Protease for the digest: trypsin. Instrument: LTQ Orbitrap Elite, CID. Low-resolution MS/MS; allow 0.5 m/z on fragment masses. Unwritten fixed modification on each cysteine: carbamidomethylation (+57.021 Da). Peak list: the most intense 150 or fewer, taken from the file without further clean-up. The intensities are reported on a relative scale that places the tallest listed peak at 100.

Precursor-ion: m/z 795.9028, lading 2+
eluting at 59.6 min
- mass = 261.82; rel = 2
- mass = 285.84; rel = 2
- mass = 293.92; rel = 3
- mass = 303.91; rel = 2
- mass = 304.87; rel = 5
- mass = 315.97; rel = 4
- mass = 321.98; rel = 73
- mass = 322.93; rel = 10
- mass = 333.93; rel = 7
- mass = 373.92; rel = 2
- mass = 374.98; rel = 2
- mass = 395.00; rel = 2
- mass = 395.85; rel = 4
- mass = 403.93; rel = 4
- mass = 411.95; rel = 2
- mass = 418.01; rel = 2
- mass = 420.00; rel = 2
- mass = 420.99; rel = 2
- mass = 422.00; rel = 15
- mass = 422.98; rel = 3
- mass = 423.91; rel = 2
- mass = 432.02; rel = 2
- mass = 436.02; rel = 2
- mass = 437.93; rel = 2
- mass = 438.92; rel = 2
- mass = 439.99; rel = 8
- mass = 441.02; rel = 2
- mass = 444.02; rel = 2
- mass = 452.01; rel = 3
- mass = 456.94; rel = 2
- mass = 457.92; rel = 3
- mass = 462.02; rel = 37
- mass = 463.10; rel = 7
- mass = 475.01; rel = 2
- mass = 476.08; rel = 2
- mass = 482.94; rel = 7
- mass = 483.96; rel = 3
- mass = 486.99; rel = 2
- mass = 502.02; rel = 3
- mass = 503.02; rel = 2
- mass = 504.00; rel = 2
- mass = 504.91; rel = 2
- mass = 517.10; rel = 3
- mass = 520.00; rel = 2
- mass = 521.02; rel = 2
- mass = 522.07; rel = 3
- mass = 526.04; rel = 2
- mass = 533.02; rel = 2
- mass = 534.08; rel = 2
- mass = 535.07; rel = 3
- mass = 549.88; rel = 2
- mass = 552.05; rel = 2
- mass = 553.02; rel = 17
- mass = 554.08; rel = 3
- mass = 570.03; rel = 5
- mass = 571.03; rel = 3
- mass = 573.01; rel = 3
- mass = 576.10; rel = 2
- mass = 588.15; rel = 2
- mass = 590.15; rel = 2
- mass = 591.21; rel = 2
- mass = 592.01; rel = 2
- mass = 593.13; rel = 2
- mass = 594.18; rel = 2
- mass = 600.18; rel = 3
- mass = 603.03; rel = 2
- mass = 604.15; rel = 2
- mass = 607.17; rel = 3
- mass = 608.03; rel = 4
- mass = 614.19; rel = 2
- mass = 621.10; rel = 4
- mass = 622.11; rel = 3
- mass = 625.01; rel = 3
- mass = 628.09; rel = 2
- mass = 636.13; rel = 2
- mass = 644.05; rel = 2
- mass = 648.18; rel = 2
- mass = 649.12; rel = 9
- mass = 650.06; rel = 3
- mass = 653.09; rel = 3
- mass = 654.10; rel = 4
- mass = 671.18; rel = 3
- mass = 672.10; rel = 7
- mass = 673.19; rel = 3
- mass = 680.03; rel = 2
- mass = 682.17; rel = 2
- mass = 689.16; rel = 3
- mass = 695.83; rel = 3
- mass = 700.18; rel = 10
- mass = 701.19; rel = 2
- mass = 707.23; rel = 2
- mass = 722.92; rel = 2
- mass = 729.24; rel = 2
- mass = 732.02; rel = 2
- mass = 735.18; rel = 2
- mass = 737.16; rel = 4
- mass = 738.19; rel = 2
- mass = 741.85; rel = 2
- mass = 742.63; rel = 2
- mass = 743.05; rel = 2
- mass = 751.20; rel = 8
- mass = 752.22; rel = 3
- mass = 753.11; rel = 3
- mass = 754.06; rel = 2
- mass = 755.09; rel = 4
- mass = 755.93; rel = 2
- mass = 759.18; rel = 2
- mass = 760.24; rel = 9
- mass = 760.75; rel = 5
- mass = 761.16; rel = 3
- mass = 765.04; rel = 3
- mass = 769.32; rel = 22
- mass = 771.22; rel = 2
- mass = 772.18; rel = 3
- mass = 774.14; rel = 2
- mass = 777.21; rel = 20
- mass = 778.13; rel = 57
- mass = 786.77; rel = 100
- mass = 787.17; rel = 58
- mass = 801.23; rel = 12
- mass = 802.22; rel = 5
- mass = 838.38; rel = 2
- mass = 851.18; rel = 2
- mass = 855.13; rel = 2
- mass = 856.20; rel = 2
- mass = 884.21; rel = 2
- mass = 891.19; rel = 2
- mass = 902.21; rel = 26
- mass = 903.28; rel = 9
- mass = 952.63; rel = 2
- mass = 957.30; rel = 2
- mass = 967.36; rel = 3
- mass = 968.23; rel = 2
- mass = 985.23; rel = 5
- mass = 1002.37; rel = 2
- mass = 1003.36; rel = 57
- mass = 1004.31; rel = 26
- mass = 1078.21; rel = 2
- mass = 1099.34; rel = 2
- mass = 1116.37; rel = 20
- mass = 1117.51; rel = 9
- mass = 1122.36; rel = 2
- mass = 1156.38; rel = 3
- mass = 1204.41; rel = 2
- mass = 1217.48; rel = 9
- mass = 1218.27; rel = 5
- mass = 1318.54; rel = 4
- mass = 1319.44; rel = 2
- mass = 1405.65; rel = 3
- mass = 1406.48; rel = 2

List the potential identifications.
QGSTTLTTTFTGTFK - 99%

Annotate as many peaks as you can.
293.92 [y2] | 373.92 [b4] | 452.01 [y4] | 535.07 [y5-18] | 553.02 [y5] | 554.08 [y5+i] | 570.03 [b6-18] | 671.18 [b7-18] | 672.10 [b7-17] | 673.19 [b7-17+i] | 682.17 [y6-18] | 689.16 [b7] | 700.18 [y6] | 701.19 [y6+i] | 772.18 [b8-18] | 786.77 [precursor-18^2] | 801.23 [y7] | 802.22 [y7+i] | 902.21 [y8] | 903.28 [y8+i] | 1003.36 [y9] | 1004.31 [y9+i] | 1116.37 [y10] | 1117.51 [y10+i] | 1217.48 [y11] | 1318.54 [y12] | 1319.44 [y12+i] | 1405.65 [y13] | 1406.48 [y13+i]